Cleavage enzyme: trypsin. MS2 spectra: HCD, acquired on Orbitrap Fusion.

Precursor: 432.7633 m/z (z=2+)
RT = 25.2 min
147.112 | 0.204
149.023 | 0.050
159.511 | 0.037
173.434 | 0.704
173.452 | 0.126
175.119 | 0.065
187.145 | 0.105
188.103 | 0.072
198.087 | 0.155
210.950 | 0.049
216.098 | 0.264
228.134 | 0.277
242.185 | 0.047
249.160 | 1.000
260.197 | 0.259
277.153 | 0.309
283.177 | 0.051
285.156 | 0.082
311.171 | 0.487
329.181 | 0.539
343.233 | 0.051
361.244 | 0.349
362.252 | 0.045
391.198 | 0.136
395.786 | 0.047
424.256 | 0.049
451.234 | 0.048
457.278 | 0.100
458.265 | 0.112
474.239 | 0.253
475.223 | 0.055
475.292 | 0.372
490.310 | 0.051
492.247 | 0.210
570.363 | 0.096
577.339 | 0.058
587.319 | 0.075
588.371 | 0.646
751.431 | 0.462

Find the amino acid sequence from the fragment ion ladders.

The precursor ion (m/z 432.7633, charge 2+) has a neutral mass of 863.512 Da.

The y series goes from the C-terminus, and its starting value is water plus a proton (19.018):
y1 147.112: +128.094 = K
y2 260.197: +113.085 = L/I
y3 361.244: +101.047 = T
y4 475.292: +114.048 = N
y5 588.371: +113.079 = L/I
y6 751.431: +163.060 = Y
Interval from the last y ion to the full peptide (MH+): 113.09 = L/I

The match is IYINTIK (calculated mass 863.512 Da). Note that the steps do not separate L from I.

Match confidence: 0.99
Peaks accounted for: y1 147.112, internal-NT-CO 188.103, internal-NT-H2O 198.087, internal-NT 216.098, internal-IN 228.134, y2-H2O 242.185, a2 249.160, y2 260.197, b2 277.153, internal-INT-H2O 311.171, internal-INT 329.181, y3-H2O 343.233, y3 361.244, internal-YIN 391.198, p-NH3^2 424.256, y4-H2O 457.278, y4-NH3 458.265, y4 475.292, internal-YINT 492.247, y5-H2O 570.363, b5-H2O 587.319, y5 588.371, y6 751.431